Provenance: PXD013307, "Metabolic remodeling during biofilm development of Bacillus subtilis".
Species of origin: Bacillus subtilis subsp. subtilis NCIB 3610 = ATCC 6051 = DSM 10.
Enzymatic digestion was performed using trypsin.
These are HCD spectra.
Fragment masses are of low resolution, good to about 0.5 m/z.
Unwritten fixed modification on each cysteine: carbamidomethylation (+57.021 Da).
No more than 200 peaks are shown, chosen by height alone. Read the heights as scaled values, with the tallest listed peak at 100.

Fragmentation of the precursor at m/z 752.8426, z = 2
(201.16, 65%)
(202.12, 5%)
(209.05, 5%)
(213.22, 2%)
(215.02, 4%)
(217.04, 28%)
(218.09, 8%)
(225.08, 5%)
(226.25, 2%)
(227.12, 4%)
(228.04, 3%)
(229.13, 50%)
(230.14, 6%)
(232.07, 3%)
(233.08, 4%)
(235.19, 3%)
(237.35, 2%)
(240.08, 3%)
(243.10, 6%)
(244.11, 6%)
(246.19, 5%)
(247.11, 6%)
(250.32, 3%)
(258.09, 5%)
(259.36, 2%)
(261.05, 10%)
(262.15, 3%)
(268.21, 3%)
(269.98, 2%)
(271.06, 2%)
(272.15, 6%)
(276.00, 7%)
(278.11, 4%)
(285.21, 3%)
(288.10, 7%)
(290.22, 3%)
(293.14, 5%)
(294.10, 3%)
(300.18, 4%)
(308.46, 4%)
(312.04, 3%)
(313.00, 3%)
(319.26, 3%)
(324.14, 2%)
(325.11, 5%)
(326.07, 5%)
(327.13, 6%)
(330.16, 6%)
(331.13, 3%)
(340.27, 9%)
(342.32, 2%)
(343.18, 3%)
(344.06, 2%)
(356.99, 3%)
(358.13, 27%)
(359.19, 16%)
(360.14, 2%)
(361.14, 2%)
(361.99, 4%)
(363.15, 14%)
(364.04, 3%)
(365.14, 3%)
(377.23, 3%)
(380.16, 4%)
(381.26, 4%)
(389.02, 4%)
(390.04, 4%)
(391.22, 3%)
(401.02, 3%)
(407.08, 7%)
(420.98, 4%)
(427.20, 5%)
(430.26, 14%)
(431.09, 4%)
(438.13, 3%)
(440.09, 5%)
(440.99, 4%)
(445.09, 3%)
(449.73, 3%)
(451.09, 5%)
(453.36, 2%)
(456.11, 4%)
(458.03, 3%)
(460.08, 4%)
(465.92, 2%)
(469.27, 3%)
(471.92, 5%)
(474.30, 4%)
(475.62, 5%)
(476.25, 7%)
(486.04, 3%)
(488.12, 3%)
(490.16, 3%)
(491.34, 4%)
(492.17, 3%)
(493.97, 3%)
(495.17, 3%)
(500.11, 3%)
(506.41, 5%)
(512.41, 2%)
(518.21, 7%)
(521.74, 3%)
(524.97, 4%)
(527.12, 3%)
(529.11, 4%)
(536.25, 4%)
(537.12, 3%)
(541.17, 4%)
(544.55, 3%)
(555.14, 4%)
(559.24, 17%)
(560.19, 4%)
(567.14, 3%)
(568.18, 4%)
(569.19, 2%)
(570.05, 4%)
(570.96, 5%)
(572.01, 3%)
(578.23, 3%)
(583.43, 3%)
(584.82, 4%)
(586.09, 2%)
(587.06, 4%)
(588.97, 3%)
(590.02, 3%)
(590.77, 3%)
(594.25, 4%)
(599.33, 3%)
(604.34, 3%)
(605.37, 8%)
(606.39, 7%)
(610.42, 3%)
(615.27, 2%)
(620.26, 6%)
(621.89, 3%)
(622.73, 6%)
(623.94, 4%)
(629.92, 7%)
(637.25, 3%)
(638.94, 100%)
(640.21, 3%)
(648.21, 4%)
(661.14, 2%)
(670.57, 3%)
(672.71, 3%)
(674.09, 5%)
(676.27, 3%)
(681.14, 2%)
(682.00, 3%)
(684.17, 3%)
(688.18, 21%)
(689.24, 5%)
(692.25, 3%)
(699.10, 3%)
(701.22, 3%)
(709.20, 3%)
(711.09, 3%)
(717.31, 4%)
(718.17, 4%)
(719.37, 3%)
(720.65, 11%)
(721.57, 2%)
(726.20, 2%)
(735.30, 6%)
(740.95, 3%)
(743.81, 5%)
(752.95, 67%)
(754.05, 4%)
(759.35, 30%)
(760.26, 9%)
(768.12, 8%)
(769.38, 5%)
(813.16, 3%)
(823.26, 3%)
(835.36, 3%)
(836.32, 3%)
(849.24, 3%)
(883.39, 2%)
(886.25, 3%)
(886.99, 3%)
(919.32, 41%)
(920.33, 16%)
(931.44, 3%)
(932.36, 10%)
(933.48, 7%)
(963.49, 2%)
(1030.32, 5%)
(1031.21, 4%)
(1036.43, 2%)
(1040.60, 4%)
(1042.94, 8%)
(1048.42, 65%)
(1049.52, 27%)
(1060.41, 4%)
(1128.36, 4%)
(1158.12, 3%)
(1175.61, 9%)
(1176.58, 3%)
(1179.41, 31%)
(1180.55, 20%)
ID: VEPMECAEEAALR, 0.99
Mass error: +0.6 ppm
Intensity explained: 40%
Cleavages seen: 9 of 12
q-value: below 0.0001
From protein: Putative 8-oxo-dGTP diphosphatase YtkD (ytkD, O35013)
Location: 55-67
Residues whose order the peaks leave open: V1-E2, A11-R13
Fragment annotation: 201.16 is a2, 229.13 is b2, 359.19 is y3, 360.14 is y3 iso1, 430.26 is y4, 431.09 is y4 iso1, 559.24 is y5, 560.19 is y5 iso1, 568.18 is b5-H2O, 638.94 is y11^2+, 688.18 is y6, 689.24 is y6 iso1, 759.35 is y7, 760.26 is y7 iso1, 919.32 is y8, 920.33 is y8 iso1, 1048.42 is y9, 1049.52 is y9 iso1, 1128.36 is b10-H2O, 1179.41 is y10, 1180.55 is y10 iso1